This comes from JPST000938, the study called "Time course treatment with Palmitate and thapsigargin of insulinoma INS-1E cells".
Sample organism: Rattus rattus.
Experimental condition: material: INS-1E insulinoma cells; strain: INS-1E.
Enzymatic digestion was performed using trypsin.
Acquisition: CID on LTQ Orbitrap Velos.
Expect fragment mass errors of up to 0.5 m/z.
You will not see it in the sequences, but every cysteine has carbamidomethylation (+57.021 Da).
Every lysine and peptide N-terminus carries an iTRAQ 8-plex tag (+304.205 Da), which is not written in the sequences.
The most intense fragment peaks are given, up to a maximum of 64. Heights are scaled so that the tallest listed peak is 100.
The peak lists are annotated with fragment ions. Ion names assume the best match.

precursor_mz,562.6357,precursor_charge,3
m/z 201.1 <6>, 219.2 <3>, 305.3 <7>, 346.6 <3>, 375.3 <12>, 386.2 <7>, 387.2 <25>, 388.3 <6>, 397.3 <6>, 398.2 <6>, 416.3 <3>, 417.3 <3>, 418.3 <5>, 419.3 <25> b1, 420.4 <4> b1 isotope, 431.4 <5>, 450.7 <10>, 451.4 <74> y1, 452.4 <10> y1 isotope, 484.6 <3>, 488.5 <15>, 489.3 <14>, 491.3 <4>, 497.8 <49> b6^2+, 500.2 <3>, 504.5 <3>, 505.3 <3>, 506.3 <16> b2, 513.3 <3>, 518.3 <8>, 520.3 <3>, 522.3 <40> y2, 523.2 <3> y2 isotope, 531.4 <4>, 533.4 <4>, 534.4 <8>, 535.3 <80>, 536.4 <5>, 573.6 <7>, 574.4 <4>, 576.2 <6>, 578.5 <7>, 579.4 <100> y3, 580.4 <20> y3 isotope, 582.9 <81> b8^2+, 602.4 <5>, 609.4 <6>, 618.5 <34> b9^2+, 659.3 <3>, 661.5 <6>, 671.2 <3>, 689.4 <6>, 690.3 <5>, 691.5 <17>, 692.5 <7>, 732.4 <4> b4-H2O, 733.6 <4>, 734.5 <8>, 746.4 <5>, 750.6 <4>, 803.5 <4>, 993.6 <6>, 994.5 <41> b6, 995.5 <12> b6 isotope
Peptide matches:
1) NSPM[+15.9949]EDLGAK | 99%
Mass error: -3.7 ppm
Bond coverage: 6 of 9
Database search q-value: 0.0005
Precursor neutral mass: 1684.885 Da